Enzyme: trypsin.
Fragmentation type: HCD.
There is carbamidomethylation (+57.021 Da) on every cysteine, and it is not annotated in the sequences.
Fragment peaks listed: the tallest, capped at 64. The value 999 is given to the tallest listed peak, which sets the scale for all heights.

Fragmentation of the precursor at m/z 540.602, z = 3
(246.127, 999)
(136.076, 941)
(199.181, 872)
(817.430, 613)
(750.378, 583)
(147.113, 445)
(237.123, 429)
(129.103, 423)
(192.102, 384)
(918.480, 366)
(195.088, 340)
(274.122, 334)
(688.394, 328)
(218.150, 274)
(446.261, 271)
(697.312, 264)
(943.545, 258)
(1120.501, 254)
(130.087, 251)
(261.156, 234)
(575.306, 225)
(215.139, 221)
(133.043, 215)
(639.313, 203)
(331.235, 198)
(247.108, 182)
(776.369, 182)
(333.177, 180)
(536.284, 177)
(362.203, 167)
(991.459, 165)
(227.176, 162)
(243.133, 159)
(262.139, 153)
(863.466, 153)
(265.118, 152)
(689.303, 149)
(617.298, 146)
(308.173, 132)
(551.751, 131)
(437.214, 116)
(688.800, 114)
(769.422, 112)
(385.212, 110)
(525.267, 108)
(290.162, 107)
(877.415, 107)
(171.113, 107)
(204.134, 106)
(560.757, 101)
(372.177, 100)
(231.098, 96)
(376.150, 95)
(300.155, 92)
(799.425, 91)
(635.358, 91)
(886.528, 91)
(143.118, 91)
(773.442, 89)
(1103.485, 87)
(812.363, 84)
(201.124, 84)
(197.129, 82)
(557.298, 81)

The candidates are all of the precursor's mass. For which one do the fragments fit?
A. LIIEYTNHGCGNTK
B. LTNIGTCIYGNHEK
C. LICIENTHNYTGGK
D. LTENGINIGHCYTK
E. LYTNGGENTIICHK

C, i.e. LICIENTHNYTGGK.

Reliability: confident, 99%
Annotation: 129.103: y1-H2O, 130.087: y1-NH3, 133.043: immonium C(cam), 136.076: immonium Y, 147.113: y1, 199.181: a2, 204.134: y2, 227.176: b2, 261.156: y3, 362.203: y4, 525.267: y5, 551.751: y10-H2O²⁺, 560.757: y10²⁺, 617.298: y11²⁺, 639.313: y6, 688.800: y12-NH3²⁺, 689.303: y12-NH3²⁺ iso1, 697.312: y12²⁺, 776.369: y7, 877.415: y8, 991.459: y9, 1103.485: y10-NH3, 1120.501: y10
Probably mixed in: HGIEVVDIAK (2+, m/z 540.81): 195.088: b2, 218.150: y2, 308.173: b3, 331.235: y3, 437.214: b4, 446.261: y4, 536.284: b5, 750.378: b7, 773.442: y7, 863.466: b8, 886.528: y8, 943.545: y9